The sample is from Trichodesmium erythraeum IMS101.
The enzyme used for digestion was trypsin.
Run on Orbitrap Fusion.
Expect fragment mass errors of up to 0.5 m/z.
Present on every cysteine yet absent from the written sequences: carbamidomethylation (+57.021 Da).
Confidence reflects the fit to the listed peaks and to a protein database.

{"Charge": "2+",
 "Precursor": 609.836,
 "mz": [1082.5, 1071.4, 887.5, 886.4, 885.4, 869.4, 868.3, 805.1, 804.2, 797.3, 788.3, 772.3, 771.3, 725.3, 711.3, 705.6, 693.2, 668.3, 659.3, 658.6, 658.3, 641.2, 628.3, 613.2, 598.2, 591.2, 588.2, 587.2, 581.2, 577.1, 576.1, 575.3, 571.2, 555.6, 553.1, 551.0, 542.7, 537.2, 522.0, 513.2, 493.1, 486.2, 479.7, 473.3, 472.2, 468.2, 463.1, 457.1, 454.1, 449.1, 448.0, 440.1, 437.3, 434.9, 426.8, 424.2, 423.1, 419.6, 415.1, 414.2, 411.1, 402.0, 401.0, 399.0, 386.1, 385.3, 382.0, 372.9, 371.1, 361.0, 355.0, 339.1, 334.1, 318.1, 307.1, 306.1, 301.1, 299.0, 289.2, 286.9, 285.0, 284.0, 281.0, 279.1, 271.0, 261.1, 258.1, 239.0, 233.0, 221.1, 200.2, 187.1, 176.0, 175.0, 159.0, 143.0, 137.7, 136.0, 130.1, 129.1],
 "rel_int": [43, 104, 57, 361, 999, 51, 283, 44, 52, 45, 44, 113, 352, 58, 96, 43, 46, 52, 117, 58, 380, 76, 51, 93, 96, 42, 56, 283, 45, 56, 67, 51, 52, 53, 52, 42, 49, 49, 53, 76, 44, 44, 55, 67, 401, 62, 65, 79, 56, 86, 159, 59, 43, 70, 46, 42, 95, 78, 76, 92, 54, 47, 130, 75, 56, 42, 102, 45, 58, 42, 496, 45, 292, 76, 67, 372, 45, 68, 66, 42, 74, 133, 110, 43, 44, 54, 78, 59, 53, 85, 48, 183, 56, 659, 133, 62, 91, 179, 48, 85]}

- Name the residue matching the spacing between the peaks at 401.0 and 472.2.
  Between the peaks lies a gap of 71.2, matching alanine (A), for which the residue mass is 71.0.

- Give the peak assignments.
  y1+ at 175.0 | y3+ at 401.0 | y4+ at 472.2 | y5+ at 587.2 | y6+ at 658.3 | y7+ at 771.3 | y8+ at 885.4 | y9+ at 1071.4 | b2+ at 334.1 | b3+ at 448.0 | y2-NH3+ at 271.0 | y6-NH3+ at 641.2 | y8-NH3+ at 868.3 | a2+ at 306.1 | imm W at 159.0 | y3+ isotope at 402.0 | y4+ isotope at 473.3 | y5+ isotope at 588.2 | y7+ isotope at 772.3 | y8-NH3+ isotope at 869.4 | y8+ isotope at 886.4

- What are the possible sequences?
  - FWNLADALLR [0.99]